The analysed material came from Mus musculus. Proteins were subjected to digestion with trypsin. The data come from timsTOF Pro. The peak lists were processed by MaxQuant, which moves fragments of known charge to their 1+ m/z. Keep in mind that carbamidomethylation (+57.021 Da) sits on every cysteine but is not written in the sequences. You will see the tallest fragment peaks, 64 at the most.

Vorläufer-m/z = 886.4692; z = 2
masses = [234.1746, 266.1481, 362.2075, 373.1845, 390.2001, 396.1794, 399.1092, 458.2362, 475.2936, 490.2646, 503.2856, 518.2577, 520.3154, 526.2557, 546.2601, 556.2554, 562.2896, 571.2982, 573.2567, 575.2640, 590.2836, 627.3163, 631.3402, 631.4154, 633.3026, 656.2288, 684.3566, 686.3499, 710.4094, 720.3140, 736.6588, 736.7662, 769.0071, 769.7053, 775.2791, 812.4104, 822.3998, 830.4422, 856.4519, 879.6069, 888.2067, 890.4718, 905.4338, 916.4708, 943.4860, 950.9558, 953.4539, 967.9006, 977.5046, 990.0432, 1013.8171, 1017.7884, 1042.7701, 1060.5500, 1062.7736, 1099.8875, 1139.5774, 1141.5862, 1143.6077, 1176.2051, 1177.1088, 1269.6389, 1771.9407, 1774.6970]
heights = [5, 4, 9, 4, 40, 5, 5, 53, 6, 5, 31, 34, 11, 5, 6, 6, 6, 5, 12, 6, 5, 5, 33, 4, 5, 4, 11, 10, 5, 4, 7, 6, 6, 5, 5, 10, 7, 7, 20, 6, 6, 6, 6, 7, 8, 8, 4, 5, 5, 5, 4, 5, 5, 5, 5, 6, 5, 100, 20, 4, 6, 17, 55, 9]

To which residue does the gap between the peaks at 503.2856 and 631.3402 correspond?
Measured gap 128.0546 versus residue mass 128.0586: a match to glutamine (Q).

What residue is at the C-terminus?
Residue: arginine (R).

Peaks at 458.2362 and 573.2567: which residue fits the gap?
The distance between the peaks is 115.0205, which fits the residue mass of aspartate (D), 115.0269.

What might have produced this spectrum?
  IFEIQPTSGILDPGER (0.99)

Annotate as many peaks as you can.
* 458.2362 = y(4)+
* 573.2567 = y(5)+ +D
* 686.3499 = y(6)+ +L
* 856.4519 = y(8)+ +GI
* 943.4860 = y(9)+ +S
* 1141.5862 = y(11)+ +PT
* 571.2982 = y(11)++
* 1269.6389 = y(12)+ +Q
* 390.2001 = b(3)+ +IFE
* 503.2856 = b(4)+ +I
* 631.3402 = b(5)+ +Q
* 916.4708 = b(8)+ +PTS
* 562.2896 = y(11)-H2O++
* 812.4104 = b(7)-NH3+
* 362.2075 = a(3)+
* 475.2936 = a(4)+
* 518.2577 = FEIQ internal